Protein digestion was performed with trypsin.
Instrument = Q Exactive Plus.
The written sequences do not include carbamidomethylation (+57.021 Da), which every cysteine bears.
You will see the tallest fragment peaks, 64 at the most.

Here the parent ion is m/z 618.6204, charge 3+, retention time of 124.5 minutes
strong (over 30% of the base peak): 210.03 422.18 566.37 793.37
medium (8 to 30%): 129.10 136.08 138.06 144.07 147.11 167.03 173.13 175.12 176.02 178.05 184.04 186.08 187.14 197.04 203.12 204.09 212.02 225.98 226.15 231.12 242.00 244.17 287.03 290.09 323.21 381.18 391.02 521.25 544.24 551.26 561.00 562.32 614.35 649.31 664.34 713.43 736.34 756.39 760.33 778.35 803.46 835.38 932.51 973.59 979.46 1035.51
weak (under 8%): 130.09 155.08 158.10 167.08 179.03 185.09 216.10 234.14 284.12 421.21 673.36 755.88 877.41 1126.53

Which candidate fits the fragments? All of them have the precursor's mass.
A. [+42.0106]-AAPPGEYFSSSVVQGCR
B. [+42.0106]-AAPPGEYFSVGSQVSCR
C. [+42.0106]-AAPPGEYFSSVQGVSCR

B ([+42.0106]-AAPPGEYFSVGSQVSCR).

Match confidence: firm, 99%
Fragment assignments:
175.12 y1+
422.18 y3+
521.25 y4+
649.31 y5+
736.34 y6+
793.37 y7+
979.46 y9+
1126.53 y10+
835.38 y15++
185.09 b2+
778.35 y14-NH3++
167.08 b2-H2O+
284.12 int(PGE)
381.18 int(PPGE)
544.24 int(PPGEY)
136.08 imm(Y)